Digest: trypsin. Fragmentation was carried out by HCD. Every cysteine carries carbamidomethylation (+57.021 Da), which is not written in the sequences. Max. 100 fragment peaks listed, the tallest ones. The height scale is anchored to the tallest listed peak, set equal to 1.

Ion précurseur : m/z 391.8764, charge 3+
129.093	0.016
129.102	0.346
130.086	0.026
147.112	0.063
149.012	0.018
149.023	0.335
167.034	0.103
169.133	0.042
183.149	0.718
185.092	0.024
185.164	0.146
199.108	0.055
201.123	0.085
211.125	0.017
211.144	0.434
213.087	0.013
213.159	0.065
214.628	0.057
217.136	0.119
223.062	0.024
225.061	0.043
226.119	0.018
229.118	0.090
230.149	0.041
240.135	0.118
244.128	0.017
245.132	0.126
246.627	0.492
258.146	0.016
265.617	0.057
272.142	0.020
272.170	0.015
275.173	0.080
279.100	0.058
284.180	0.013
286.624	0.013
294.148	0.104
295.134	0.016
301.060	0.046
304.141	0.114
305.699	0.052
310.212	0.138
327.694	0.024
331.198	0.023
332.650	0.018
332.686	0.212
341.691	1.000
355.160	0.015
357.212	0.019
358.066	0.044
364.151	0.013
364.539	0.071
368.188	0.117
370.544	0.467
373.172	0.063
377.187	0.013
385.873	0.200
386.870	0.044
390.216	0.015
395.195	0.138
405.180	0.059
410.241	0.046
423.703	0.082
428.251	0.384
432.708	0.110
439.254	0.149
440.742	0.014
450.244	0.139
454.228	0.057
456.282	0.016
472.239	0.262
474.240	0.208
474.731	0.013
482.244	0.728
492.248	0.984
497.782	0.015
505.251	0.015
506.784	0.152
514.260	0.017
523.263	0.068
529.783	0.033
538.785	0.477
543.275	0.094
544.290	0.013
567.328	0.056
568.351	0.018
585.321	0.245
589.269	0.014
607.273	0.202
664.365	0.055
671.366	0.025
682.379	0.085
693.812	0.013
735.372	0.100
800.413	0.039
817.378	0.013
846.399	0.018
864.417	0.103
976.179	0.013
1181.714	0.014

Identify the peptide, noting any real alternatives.
* PLVEKDPTM(ox)K: firm

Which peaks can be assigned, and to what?
* 129.102 = y1-H2O
* 130.086 = y1-NH3
* 147.112 = y1
* 183.149 = a2
* 185.092 = int(DP-CO)
* 185.164 = int(LV-CO)
* 199.108 = int(PT)
* 201.123 = int(VE-CO)
* 211.144 = b2
* 213.087 = int(DP)
* 213.159 = int(LV)
* 214.628 = y4-CH4SO++
* 229.118 = int(VE)
* 230.149 = y2-CH4SO
* 240.135 = int(EK-H2O)
* 244.128 = int(KD)
* 246.627 = y4++
* 258.146 = int(EK)
* 272.142 = y5-CH4SO++
* 275.173 = b5-H2O++
* 284.180 = b5++
* 294.148 = y2
* 295.134 = y5-H2O++
* 304.141 = y5++
* 310.212 = b3
* 331.198 = y3-CH4SO
* 332.686 = b6-H2O++
* 341.691 = b6++
* 355.160 = int(EKD-H2O)
* 357.212 = int(VEK)
* 368.188 = y6++
* 370.544 = p-CH4SO+++
* 373.172 = int(EKD)
* 377.187 = y3-H2O
* 385.873 = p-H2O+++
* 390.216 = b7++
* 395.195 = y3
* 423.703 = y7-H2O++
* 428.251 = y4-CH4SO
* 432.708 = y7++
* 439.254 = b4
* 440.742 = b8++
* 450.244 = y8-CH4SO++
* 472.239 = int(VEKD)
* 474.240 = y4-H2O
* 482.244 = y8++
* 492.248 = y4
* 505.251 = b9-H2O++
* 506.784 = y9-CH4SO++
* 514.260 = b9++
* 529.783 = y9-H2O++
* 538.785 = y9++
* 543.275 = y5-CH4SO
* 589.269 = y5-H2O
* 607.273 = y5
* 664.365 = b6-H2O
* 671.366 = y6-CH4SO
* 682.379 = b6
* 735.372 = y6
* 800.413 = y7-CH4SO
* 846.399 = y7-H2O
* 864.417 = y7

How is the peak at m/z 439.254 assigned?
The m/z 439.254 peak is b4, meaning the first 4 residues (PLVE), charge 1+.

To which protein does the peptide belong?
C-Jun-amino-terminal kinase-interacting protein 3 (MAPK8IP3, Q9UPT6), residues 697 to 706.

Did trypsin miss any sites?
Cleavage did not occur after K5; the total is 1.

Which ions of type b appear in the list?
b2, b3, b4, b5, b6, b7, b8 and b9.